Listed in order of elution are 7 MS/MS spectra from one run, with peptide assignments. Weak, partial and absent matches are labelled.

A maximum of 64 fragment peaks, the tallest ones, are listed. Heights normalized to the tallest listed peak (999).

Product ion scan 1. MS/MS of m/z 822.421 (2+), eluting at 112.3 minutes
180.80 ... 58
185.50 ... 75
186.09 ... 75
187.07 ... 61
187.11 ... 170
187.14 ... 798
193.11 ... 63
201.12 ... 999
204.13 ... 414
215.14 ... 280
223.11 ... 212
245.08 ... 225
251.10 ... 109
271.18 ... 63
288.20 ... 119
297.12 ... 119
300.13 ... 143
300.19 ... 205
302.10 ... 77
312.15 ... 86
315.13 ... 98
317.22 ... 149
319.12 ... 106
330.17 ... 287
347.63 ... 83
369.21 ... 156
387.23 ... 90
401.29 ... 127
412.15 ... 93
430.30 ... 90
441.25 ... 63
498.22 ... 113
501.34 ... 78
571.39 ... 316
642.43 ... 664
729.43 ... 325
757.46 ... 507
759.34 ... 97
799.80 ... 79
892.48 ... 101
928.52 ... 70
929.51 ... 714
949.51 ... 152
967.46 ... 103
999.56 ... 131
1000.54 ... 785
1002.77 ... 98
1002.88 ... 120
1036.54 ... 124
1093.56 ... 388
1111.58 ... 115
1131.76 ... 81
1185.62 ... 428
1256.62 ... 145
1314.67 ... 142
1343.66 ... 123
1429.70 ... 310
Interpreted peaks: y2-NH3 187.11 | b2 201.12 | y2 204.13 | int. GGNA 300.13 | b3 300.19 | y3 317.22 | b4-H2O 369.21 | b4 387.23 | y4 430.30 | y5 501.34 | y8 729.43 | y9 892.48 | y10 949.51 | y11 1036.54 | y12 1093.56 | y13 1256.62 | y14 1343.66
Candidate: SIVSYGSGYGGNALLGK with an M+1 precursor
Probability correct: 0.90
Runners-up: nothing close
Calculated monoisotopic mass: 1641.8362 Da
Taxon: Chlorobaculum tepidum

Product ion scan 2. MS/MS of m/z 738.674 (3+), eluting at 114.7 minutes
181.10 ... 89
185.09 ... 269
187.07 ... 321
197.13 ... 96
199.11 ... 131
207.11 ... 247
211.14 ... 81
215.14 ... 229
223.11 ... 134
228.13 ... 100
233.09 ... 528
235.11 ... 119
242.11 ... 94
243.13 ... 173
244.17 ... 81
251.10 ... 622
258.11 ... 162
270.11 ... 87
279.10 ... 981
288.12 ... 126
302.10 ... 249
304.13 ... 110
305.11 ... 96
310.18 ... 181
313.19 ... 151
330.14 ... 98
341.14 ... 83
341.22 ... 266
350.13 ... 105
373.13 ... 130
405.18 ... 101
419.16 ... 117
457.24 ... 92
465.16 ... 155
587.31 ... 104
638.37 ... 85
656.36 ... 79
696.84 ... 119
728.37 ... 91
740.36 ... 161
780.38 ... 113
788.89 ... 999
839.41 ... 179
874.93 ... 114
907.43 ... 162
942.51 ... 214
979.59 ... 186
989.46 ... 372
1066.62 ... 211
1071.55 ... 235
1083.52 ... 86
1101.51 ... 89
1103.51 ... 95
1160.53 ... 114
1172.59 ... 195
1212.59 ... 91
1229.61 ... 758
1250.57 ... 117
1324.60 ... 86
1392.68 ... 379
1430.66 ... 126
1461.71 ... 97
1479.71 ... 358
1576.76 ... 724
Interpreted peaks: int. TP-H2O 181.10 | int. PS 185.09 | int. DA 187.07 | int. TL-H2O 197.13 | int. TP 199.11 | int. TL 215.14 | a2 251.10 | int. ADA 258.11 | int. DAT-H2O 270.11 | b2 279.10 | int. DAT 288.12 | int. DAD 302.10 | y2 310.18 | b3 350.13 | int. DADA 373.13 | int. PSYG 405.18 | y3 457.24 | b4 465.16 | y11^2+ 696.84 | y5 728.37 | y12^2+ 740.36 | y13-NH3^2+ 780.38 | y13^2+ 788.89 | y14^2+ 839.41 | y15^2+ 874.93 | y7 942.51 | y8 1071.55 | y9 1172.59 | y10-NH3 1212.59 | y10 1229.61 | y11 1392.68 | y12-H2O 1461.71 | y12 1479.71 | y13 1576.76
Candidate: YDADATPSYGTETLRDFYK with an M+1 precursor
Probability correct: 0.99
Runners-up: nothing close
Calculated monoisotopic mass: 2211.9960 Da
Taxon: Chlorobaculum tepidum

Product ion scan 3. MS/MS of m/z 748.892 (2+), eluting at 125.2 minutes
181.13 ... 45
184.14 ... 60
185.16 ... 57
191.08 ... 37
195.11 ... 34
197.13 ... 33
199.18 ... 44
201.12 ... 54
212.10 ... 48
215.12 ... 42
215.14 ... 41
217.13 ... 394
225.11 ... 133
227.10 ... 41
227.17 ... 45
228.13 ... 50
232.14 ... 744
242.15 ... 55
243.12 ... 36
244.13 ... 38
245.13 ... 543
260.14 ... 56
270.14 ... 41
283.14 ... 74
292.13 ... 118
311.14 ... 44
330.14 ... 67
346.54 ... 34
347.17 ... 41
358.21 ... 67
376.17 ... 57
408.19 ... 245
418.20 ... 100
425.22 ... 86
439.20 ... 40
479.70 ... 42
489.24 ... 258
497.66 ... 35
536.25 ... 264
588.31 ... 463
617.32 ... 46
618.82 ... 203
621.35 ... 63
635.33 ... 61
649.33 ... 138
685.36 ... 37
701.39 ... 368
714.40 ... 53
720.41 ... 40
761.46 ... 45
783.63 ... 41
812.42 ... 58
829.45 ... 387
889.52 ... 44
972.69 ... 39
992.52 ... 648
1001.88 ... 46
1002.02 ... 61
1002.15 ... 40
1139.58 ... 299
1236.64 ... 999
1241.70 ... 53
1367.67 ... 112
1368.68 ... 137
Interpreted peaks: int. PF-CO 217.13 | y2 232.14 | int. QI 242.15 | b2-NH3 243.12 | int. PF 245.13 | b2 260.14 | int. FY-CO 283.14 | int. YQ 292.13 | int. FY 311.14 | y3-NH3 330.14 | y3 347.17 | int. MPF 376.17 | int. PFY 408.19 | y4 418.20 | int. FYQ 439.20 | y5 489.24 | int. PFYQ 536.25 | y6 588.31 | y11^2+ 618.82 | int. PFYQI 649.33 | y7 701.39 | y8-NH3 812.42 | y8 829.45 | y9 992.52 | y10 1139.58 | y11 1236.64 | y12 1367.67 | y12 isotope 1368.68
Candidate: KMPFYQIVAADGR with an M+1 precursor
Probability correct: 0.99
Runners-up: nothing close
Calculated monoisotopic mass: 1494.7653 Da
Taxon: Chlorobaculum tepidum

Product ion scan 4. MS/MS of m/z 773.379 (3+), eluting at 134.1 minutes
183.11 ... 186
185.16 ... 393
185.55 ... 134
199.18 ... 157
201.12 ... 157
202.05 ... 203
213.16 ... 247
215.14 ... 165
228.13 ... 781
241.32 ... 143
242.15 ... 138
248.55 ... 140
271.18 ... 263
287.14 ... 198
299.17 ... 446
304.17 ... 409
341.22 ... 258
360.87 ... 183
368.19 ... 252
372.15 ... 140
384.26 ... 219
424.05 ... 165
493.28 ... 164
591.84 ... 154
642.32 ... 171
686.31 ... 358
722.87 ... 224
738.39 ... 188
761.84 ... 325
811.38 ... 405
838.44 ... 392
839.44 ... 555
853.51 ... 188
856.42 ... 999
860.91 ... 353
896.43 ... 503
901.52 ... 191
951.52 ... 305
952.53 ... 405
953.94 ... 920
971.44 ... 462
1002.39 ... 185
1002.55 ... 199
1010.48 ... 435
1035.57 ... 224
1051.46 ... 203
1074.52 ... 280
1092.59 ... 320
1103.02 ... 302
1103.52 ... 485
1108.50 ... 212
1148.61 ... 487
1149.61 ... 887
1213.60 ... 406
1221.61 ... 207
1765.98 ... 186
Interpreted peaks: b3 228.13 | int. GAI 242.15 | a4 271.18 | b4 299.17 | y6 686.31 | y16^2+ 761.84 | y17^2+ 811.38 | y8 856.42 | y18^2+ 860.91 | y19^2+ 896.43 | y20^2+ 953.94 | y21^2+ 1010.48 | y23^2+ 1074.52 | y24^2+ 1103.02 | y24^2+ isotope 1103.52
Candidate: LGGAIDAVVGAGSGTVDGLSYSSSR with a sodium ion in place of a proton (+21.982 Da) (unlocalised)
Probability correct: 0.40
Runners-up: none of these (0.60)

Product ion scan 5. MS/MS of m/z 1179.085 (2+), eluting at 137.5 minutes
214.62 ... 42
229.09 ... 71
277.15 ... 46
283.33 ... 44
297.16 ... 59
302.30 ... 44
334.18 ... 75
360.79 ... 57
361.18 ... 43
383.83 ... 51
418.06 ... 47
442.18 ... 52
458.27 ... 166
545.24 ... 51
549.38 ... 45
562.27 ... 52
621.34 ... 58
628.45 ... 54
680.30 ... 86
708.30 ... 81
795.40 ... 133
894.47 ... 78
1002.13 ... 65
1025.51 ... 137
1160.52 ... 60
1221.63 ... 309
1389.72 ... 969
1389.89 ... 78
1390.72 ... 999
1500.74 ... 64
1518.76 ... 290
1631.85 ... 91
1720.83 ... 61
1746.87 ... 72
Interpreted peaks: int. NN 229.09 | b2 277.15 | b3 334.18 | y4 458.27 | y5 621.34 | b6-NH3 708.30 | y7 795.40 | y8 894.47 | y9 1025.51 | y11 1221.63 | y13 1389.72 | y13 isotope 1390.72 | y14-H2O 1500.74 | y14 1518.76 | y15 1631.85
Candidate: LYGYNNLEPAPVMVSSYPVSR with an M+1 precursor
Probability correct: 0.95
Runners-up: nothing close
Calculated monoisotopic mass: 2355.1569 Da
Taxon: Chlorobaculum tepidum

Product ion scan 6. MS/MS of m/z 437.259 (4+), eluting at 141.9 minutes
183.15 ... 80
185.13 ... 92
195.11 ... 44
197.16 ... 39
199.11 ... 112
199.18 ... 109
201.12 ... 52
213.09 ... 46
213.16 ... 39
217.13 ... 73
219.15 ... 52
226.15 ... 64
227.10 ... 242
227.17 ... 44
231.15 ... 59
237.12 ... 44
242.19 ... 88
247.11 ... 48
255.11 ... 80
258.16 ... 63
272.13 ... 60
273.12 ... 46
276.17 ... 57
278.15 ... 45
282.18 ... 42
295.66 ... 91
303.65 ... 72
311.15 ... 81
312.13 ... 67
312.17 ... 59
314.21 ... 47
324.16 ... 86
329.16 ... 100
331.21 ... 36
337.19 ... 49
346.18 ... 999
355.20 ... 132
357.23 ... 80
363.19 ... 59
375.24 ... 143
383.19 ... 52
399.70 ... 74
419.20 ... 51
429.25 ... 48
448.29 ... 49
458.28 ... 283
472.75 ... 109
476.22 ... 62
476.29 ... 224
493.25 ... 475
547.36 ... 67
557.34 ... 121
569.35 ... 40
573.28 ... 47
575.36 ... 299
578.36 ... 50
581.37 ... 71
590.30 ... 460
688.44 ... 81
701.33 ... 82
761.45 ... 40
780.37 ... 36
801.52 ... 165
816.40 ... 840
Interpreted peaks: int. PE-CO 199.11 | int. LL-CO 199.18 | int. VT 201.12 | int. VL 213.16 | int. KP 226.15 | int. PE 227.10 | int. LL 227.17 | int. LK 242.19 | b2-H2O 258.16 | y2-NH3 272.13 | b2 276.17 | y5^2+ 295.66 | int. TVL 314.21 | int. PEP 324.16 | y3-NH3 329.16 | int. KPE-H2O 337.19 | y3 346.18 | int. KPE 355.20 | b3-H2O 357.23 | b3 375.24 | y7-H2O^2+ 399.70 | a4 448.29 | b4-H2O 458.28 | y8^2+ 472.75 | y4-NH3 476.22 | b4 476.29 | y4 493.25 | a5 547.36 | b5-H2O 557.34 | b10-H2O^2+ 569.35 | y5-NH3 573.28 | b5 575.36 | b10^2+ 578.36 | y5 590.30 | b6 688.44 | y6-H2O 701.33 | b7 801.52 | y7 816.40
Candidate: KFVTVLLKPEPFGNR with an M+1 precursor
Probability correct: 0.99
Runners-up: nothing close
Calculated monoisotopic mass: 1744.0036 Da
Taxon: Chlorobaculum tepidum

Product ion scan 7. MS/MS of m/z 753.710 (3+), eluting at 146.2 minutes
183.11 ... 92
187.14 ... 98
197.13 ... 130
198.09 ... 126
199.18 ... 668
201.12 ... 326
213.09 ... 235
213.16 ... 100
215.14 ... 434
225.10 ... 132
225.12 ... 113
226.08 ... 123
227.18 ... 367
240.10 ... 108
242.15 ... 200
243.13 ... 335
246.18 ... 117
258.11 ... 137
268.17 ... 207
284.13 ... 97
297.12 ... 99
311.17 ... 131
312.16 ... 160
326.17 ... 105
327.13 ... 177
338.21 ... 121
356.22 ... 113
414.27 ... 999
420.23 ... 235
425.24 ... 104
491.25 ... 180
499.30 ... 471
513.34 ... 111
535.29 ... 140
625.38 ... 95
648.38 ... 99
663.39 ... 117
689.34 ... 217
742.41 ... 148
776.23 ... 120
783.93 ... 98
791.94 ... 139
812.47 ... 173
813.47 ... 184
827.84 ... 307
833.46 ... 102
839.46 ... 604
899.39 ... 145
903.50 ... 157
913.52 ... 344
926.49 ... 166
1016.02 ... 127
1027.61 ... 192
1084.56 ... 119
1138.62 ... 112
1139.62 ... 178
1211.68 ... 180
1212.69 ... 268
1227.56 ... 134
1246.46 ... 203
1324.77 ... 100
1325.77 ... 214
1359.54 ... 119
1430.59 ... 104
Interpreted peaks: a2 215.14 | b2-H2O 225.12 | b2 243.13 | y2 246.18 | int. VPA 268.17 | int. NVP 311.17 | int. PDN 327.13 | b3-H2O 338.21 | b3 356.22 | y4 414.27 | y8^2+ 420.23 | y5 513.34 | y7 742.41 | y8 839.46 | y9 926.49 | y11 1084.56
Candidate: ELLQSIFDNN[Deamidated]GTSPDNVPAVK
Probability correct: 0.70
Runners-up: ELLQSIFDN[Deamidated]NGTSPDNVPAVK (0.15); none of these (0.15)
Taxon: Chlorobaculum tepidum

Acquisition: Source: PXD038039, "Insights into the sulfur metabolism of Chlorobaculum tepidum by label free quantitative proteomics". Sample origin: Chlorobaculum tepidum TLS. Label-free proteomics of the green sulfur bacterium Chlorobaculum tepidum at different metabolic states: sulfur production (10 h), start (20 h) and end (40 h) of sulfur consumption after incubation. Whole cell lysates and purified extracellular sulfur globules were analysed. The sample: material: whole cell lysate; time: 20 hours post incubation. The peptides result from digestion with trypsin. Fragment ions were generated by HCD.